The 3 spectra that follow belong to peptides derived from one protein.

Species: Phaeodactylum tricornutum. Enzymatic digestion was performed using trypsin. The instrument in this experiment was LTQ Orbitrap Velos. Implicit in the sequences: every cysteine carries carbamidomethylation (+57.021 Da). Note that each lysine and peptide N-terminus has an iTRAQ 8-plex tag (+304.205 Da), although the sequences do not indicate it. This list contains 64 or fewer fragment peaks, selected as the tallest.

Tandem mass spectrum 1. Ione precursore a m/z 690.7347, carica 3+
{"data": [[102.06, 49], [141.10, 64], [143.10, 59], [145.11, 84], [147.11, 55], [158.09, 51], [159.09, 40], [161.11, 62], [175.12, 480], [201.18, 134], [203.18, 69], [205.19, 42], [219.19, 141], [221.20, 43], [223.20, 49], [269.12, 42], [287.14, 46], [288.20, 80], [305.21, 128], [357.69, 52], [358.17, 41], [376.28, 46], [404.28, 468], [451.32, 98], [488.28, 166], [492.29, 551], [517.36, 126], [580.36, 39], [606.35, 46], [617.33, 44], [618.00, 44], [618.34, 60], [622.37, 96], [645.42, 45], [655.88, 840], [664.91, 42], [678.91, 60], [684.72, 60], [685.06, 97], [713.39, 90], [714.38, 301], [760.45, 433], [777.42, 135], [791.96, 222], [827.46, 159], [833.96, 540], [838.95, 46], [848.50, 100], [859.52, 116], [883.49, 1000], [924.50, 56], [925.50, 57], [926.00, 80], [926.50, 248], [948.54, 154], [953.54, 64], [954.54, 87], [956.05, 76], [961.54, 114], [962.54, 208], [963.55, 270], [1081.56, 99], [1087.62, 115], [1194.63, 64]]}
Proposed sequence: VLQDVLDRLPELAER (secure)
What each peak is:
655.88: y11++
492.29: y8++
833.96: y14++
175.12: y1
404.28: b1
760.45: b4
714.38: y6
791.96: b11++
488.28: y4
827.46: y7
948.54: b14++
777.42: y13++
517.36: b2
859.52: b5
1087.62: b7
848.50: b12++
1081.56: y9-NH3
685.06: precursor-NH3+++
622.37: b8++
713.39: y12++
1194.63: y10-NH3
678.91: b9++
684.72: precursor-H2O+++
357.69: y6++
158.09: y1-NH3
102.06: imm(E)
287.14: y2-NH3
606.35: y10++
376.28: a1
645.42: b3
617.33: y5
358.17: y3-NH3

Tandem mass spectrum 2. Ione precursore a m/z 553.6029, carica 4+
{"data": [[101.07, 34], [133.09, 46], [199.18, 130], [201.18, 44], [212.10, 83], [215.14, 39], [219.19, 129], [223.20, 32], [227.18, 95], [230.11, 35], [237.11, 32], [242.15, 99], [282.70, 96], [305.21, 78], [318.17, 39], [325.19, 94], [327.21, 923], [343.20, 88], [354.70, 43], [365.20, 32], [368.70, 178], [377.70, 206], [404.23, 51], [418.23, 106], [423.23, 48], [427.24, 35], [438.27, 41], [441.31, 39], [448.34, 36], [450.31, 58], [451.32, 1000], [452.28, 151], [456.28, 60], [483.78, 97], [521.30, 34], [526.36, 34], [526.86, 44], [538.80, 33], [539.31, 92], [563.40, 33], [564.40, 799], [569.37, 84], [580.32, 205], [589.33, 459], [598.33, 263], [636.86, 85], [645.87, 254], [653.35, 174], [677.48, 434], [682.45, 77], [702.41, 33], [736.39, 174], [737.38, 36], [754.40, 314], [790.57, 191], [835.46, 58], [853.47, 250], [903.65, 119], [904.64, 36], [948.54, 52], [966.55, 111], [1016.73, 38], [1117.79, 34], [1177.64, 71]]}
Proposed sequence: FSNTVLQTLLILLK (secure)
What each peak is:
451.32: y1
564.40: y2
677.48: y3
754.40: b4
853.47: b5
790.57: y4
736.39: b4-H2O
653.35: b3
452.28: b1
199.18: internal LL-CO
903.65: y5
966.55: b6
242.15: internal LQ
282.70: y2++
227.18: internal LL
325.19: internal LQT-H2O
539.31: b2
343.20: internal LQT
212.10: internal QT-H2O
305.21: cleaved tag
1177.64: b8-H2O
456.28: internal LQTL
835.46: b5-H2O
948.54: b6-H2O
215.14: internal TL
1016.73: y6
230.11: internal QT
101.07: imm(Q)
521.30: b2-H2O
1117.79: y7

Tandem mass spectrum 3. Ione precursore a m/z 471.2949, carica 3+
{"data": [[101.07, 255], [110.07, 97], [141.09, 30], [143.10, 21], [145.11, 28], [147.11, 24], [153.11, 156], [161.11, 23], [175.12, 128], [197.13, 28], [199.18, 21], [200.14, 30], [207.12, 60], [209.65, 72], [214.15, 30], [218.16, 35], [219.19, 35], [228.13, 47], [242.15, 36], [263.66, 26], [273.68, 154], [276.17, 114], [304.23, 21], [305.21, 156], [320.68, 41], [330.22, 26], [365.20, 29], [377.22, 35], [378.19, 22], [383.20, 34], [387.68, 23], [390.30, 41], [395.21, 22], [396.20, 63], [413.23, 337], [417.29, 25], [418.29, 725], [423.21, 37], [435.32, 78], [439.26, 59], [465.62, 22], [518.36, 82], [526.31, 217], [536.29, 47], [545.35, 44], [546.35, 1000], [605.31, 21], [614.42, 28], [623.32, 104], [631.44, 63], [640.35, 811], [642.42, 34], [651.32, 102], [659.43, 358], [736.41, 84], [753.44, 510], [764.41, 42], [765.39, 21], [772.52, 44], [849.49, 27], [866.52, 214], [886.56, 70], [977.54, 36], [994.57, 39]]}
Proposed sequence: LQILNIHTR (secure)
What each peak is:
546.35: b2
640.35: y5
418.29: b1
753.44: y6
659.43: b3
413.23: y3
101.07: imm(Q)
526.31: y4
866.52: y7
175.12: y1
276.17: y2
623.32: y5-NH3
110.07: imm(H)
736.41: y6-NH3
518.36: a2
886.56: b5
396.20: y3-NH3
631.44: a3
207.12: y3++
228.13: internal LN
772.52: b4
390.30: a1
320.68: y5++
994.57: y8
977.54: y8-NH3
242.15: internal QI
377.22: y6++
642.42: b3-NH3
200.14: internal LN-CO
214.15: internal QI-CO
849.49: y7-NH3
263.66: y4++
465.62: precursor-NH3+++
395.21: y3-H2O

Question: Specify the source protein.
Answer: Vesicle-fusing ATPase (PHATRDRAFT_12620, B7G0L9).

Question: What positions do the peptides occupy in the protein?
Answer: LQILNIHTR (199-207), VLQDVLDRLPELAER (215-229), FSNTVLQTLLILLK (412-425).

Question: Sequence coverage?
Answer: Coverage 7% (38/532 residues).